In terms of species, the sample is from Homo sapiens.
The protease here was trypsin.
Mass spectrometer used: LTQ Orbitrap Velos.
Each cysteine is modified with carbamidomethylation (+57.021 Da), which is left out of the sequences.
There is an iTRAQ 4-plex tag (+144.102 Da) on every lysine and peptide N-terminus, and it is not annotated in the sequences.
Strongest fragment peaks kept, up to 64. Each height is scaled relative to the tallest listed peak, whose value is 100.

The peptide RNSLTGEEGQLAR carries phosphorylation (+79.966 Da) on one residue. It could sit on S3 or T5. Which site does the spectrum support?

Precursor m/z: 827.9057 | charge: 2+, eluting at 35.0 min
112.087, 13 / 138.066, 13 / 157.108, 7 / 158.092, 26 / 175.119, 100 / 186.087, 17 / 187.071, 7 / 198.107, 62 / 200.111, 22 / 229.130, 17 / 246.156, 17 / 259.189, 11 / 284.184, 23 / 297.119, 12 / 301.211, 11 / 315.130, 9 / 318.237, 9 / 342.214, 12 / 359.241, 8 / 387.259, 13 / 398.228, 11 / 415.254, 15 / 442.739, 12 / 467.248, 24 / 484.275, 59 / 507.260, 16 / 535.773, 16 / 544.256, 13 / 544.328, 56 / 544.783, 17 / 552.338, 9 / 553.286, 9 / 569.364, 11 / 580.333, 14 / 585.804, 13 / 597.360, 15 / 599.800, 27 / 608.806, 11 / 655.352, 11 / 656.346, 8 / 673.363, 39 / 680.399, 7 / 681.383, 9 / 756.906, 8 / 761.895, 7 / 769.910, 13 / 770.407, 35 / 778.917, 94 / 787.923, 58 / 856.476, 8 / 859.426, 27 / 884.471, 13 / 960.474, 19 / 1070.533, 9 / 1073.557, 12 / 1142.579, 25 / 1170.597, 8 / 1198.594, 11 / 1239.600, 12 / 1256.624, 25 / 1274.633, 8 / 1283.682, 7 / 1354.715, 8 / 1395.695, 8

Result: site S3, RNS(ph)LTGEEGQLAR. The modification must be on S3, not on T5, to fit y9 at 960.474 and y10 at 1073.557.

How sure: 99%
Fragment annotation:
112.087 immonium R-NH3
157.108 y1-H2O
158.092 y1-NH3
175.119 y1
186.087 int. GQ
187.071 int. GE
229.130 y2-NH3
246.156 y2
297.119 int. EGQ-H2O
301.211 b1
315.130 int. EGQ
342.214 y3-NH3
359.241 y3
387.259 a2
398.228 b2-NH3
415.254 b2
442.739 b7-H3PO4++
484.275 b3-H3PO4
507.260 b8-H3PO4++
535.773 b9-H3PO4++
597.360 b4-H3PO4
599.800 b10-H3PO4++
655.352 y6-H2O
656.346 y6-H2O 13C
673.363 y6
778.917 parent-H3PO4++
859.426 y8
884.471 b7-H3PO4
960.474 y9
1070.533 b9-H3PO4
1073.557 y10
1142.579 y11-H3PO4
1198.594 b10-H3PO4
1256.624 y12-H3PO4